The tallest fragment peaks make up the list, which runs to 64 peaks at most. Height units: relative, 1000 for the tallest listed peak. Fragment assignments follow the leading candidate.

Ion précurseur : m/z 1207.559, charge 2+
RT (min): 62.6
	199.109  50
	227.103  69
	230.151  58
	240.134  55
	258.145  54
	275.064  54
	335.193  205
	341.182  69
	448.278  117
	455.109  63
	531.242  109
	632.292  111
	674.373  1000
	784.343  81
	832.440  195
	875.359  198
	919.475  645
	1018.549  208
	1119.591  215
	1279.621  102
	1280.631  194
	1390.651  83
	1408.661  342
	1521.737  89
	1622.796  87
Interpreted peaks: 199.109 [int TP], 227.103 [int PE], 230.151 [a2], 240.134 [b2-H2O], 258.145 [b2], 335.193 [y3], 341.182 [b3-H2O], 448.278 [y4], 531.242 [b5], 632.292 [b6], 674.373 [y6], 832.440 [y8], 875.359 [b8-H2O], 919.475 [y9], 1018.549 [y10], 1119.591 [y11], 1279.621 [y12], 1390.651 [y13-H2O], 1408.661 [y13], 1521.737 [y14], 1622.796 [y15]
Matches:
- [+57.0215]-VTTGDTC[+57.0215]TLEC[+57.0215]TVSGTPELSTK (0.75)

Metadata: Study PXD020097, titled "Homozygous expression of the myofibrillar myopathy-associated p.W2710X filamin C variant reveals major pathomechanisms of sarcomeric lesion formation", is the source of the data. Biological source: Mus musculus. The sample: material: soleus muscle fiber sarcoplasm, laser-microdissected; extract: tryptic digest. Protein digestion was performed with trypsin. Tandem mass spectra were obtained on Q Exactive.